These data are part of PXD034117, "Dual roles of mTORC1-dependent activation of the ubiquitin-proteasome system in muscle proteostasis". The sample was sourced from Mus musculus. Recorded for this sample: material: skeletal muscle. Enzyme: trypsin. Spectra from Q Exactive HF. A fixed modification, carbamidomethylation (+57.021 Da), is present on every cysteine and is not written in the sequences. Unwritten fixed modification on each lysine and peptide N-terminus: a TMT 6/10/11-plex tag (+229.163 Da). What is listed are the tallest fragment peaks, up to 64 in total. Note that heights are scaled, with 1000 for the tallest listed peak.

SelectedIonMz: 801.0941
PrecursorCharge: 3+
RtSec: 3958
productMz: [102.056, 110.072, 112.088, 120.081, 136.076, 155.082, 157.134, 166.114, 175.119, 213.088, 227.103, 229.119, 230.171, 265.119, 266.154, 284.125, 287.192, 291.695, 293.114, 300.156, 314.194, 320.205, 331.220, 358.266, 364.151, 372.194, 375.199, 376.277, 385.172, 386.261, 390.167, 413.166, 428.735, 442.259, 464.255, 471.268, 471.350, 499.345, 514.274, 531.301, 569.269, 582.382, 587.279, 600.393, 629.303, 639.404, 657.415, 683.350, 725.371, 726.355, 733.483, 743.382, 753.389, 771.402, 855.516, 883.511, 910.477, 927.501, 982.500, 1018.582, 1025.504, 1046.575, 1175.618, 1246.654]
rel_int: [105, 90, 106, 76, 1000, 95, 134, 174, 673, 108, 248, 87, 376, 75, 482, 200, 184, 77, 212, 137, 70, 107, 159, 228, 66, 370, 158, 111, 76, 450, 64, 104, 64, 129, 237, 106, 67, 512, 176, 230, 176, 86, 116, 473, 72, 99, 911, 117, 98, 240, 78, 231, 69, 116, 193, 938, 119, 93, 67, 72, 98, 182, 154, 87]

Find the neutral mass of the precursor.
The neutral mass is 2400.260 Da, from (m/z − 1.00728) × 3.

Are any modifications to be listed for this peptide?
No modifications to list.

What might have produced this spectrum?
GVLTGPEYEALDALPDAERR
Estimated confidence: 0.99

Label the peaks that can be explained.
102.06 immonium E, 112.09 immonium R-NH3, 136.08 immonium Y, 155.08 internal GP, 166.11 y2^2+, 175.12 y1, 213.09 internal PD, 227.10 internal PE, 229.12 internal LD, 230.17 cleaved tag, 265.12 internal EY-CO, 266.15 y4^2+, 284.13 internal GPE, 287.19 b1, 293.11 internal EY, 300.16 internal ALD, 314.19 y2-NH3, 331.22 y2, 358.27 a2, 364.15 internal YEA, 372.19 y6^2+, 385.17 internal TGPE, 386.26 b2, 390.17 internal PEY, 413.17 internal PDAE, 428.74 y7^2+, 464.26 y8^2+, 471.35 a3, 499.35 b3, 514.27 y4-NH3, 531.30 y4, 569.27 internal PDAER, 582.38 b4-H2O, 600.39 b4, 629.30 y5-NH3, 639.40 b5-H2O, 657.42 b5, 725.37 y6-H2O, 726.36 y6-NH3, 743.38 y6, 855.52 a7, 883.51 b7, 910.48 y8-NH3, 927.50 y8, 1018.58 a8, 1025.50 y9-NH3, 1046.58 b8, 1175.62 b9, 1246.65 b10

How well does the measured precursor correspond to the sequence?
Referenced to the computed m/z of 801.0902, the error is +4.9 ppm.